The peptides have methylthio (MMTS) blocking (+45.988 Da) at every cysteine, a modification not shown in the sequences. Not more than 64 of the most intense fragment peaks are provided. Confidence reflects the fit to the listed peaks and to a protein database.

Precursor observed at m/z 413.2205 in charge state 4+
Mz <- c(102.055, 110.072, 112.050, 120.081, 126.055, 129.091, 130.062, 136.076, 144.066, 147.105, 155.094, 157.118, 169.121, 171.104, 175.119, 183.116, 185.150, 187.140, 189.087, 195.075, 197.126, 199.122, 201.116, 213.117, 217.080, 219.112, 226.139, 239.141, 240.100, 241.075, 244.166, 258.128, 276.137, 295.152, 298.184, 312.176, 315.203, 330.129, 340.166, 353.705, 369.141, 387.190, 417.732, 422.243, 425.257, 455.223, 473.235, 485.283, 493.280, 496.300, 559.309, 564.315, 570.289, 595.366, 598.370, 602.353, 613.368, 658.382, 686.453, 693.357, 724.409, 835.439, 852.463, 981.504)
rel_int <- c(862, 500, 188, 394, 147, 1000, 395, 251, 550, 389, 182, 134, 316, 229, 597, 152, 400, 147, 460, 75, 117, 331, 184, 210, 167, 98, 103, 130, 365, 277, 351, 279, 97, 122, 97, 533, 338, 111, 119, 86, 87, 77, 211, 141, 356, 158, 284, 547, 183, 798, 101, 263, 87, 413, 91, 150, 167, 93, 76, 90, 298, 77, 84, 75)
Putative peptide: DTGKAPVEQEVAIHR
Assignment confidence: 99%
Mods: none | Monoisotopic mass: 1648.8533 Da | Share of listed intensity explained: 38% | Bond coverage: 11 of 14 | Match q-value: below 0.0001 | Taxon: Gallus gallus | Stretches of unproven order: D1-T2, G3-A5
Ion assignments: {"175.12": "y1", "312.18": "y2", "425.26": "y3", "496.30": "y4", "595.37": "y5", "298.18": "y5^2+", "724.41": "y6", "852.46": "y7", "981.50": "y8", "217.08": "b2", "473.24": "b5", "570.29": "b6", "295.15": "y2-17", "353.71": "y6-18^2+", "835.44": "y7-17", "417.73": "y7-18^2+", "455.22": "b5-18", "189.09": "a2", "102.06": "E immonium", "110.07": "H immonium"}

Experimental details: Sampled organism(s): Gallus gallus. Spleen homogenized in SDS buffer, FASP digestion with trypsin/LysC after TCEP reduction and MMTS alkylation; nanoAcquity UPLC RP-18 160 min gradient, Q Exactive, data-dependent top-12 MS/MS, label-free quantification. Sample details: strain: specific-pathogen-free White Leghorn; material: spleen; time: 4 days post-infection. Protein cleavage by trypsin. The experiment used Q Exactive as its mass spectrometer.